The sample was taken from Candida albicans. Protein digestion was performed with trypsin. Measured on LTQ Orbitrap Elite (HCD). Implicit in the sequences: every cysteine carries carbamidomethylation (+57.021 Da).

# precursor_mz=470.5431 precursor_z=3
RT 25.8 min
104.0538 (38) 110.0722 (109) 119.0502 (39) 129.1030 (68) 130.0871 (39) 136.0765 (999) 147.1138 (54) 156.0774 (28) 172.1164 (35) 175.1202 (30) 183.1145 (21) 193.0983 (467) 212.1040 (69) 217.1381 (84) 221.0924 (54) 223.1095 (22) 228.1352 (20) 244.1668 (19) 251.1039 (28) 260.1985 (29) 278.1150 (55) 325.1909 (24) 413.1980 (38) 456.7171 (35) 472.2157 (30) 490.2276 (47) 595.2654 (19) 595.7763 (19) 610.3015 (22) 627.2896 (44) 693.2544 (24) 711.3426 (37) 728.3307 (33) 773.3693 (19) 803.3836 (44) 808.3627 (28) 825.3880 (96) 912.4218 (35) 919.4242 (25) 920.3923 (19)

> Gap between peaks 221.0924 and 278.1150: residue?
Here the gap is 57.0226, a match for glycine (G) with its residue mass of 57.0215.

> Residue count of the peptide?
13 residues long.

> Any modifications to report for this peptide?
None to report.

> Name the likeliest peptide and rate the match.
GYGGYSPTHNNDK
Certainty: 99%

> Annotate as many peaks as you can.
imm(H) 110.0722; y1-H2O 129.1030; y1-NH3 130.0871; imm(Y) 136.0765; y1 147.1138; a2 193.0983; b2 221.0924; int(YS-CO) 223.1095; int(YS) 251.1039; b3 278.1150; y7^2 413.1980; y8^2 456.7171; y4-H2O 472.2157; y4 490.2276; y11^2 595.2654; y5 627.2896; y6 728.3307; y7-NH3 808.3627; y7 825.3880; y8 912.4218; b9 920.3923